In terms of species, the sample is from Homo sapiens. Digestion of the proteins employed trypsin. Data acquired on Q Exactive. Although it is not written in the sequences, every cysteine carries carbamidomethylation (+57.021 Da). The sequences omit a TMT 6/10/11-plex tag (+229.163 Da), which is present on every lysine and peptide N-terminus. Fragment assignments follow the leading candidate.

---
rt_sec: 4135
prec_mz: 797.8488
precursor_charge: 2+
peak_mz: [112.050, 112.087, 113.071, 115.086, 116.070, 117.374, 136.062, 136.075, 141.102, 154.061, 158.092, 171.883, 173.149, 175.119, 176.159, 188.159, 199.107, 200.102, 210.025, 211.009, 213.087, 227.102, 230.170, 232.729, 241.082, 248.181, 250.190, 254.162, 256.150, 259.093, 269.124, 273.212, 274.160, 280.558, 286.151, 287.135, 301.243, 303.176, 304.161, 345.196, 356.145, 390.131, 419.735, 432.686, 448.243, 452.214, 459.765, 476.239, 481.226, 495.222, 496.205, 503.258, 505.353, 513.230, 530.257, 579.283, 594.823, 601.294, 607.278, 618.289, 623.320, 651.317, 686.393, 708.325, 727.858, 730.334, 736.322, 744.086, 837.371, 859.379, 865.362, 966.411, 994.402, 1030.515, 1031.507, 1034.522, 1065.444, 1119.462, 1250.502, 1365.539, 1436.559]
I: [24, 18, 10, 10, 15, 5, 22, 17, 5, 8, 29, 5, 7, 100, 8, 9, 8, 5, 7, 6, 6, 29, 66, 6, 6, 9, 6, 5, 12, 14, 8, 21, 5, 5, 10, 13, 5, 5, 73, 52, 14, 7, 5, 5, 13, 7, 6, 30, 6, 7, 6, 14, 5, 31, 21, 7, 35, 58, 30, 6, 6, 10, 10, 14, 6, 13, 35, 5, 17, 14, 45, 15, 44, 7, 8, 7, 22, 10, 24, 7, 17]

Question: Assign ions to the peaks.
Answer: 175.119: y1, 304.161: y2, 530.257: y4, 601.294: y5, 730.334: y6, 859.379: y7, 1119.462: y9, 1250.502: y10, 345.196: b1, 476.239: b2, 607.278: b3, 736.322: b4, 865.362: b5, 994.402: b6, 1065.444: b7, 158.092: y1-17, 286.151: y2-18, 287.135: y2-17, 513.230: y4-17, 448.243: a2, 579.283: a3, 708.325: a4, 837.371: a5, 966.411: a6, 199.107: PE-28 internal, 227.102: PE internal, 241.082: EE-18 internal, 259.093: EE internal, 356.145: PEE internal, 390.131: MEE internal, 112.087: R-17 immonium, 230.170: intact tag

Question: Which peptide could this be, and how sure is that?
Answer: {"DMMEEEAPEER": "99%"}

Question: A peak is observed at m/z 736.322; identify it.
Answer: m/z 736.322 is labelled b4, which refers to the first 4 residues (DMME), charge 1+.

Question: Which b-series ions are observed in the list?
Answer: b1, b2, b3, b4, b5, b6 and b7.

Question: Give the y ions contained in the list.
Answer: y1, y2, y4, y5, y6, y7, y9 and y10.

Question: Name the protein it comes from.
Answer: GON-4-like protein (GON4L, Q3T8J9), residues 1915 to 1925.